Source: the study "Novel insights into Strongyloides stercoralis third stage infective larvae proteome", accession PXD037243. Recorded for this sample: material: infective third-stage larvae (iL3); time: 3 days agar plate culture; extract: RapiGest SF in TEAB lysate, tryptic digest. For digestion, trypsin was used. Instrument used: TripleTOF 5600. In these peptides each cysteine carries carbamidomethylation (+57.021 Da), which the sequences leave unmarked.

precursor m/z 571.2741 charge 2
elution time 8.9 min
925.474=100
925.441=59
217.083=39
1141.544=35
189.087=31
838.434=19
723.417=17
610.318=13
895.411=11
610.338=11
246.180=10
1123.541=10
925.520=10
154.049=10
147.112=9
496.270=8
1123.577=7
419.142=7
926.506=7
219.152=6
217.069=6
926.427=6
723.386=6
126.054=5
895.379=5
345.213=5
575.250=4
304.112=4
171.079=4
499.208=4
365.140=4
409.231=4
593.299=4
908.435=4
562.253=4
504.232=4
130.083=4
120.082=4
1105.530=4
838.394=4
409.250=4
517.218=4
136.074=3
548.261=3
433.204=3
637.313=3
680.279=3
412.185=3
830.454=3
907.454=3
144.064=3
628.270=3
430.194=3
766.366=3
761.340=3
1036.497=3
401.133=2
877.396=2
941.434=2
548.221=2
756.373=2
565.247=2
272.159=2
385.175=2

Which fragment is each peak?
147.112 -> y1; 246.180 -> y2; 409.250 -> y3; 496.270 -> y4; 610.318 -> y5; 723.417 -> y6; 838.434 -> y7; 925.474 -> y8; 217.083 -> b2; 304.112 -> b3; 419.142 -> b4; 593.299 -> y5-NH3; 907.454 -> y8-H2O; 908.435 -> y8-NH3; 1036.497 -> y9-H2O; 401.133 -> b4-H2O; 628.270 -> b6-H2O; 189.087 -> a2; 1141.544 -> p; 430.194 -> int(SDLN); 136.074 -> imm(Y)

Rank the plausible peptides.
SESDLNSYVK, probability 0.99